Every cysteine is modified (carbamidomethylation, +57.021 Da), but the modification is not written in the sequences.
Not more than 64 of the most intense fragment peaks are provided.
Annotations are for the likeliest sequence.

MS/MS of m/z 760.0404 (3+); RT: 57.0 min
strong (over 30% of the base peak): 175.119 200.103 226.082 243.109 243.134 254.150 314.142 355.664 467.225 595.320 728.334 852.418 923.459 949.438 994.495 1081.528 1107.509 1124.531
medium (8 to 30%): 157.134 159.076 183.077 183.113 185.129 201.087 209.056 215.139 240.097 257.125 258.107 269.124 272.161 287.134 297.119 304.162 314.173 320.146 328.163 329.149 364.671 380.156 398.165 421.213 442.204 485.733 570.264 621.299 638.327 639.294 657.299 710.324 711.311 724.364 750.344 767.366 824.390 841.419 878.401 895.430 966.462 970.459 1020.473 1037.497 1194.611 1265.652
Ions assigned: none made
Peptide call: no peptide assigned
Observed mass: 2277.099 Da

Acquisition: Proteins were subjected to digestion with trypsin. The technique used to fragment the peptides was HCD.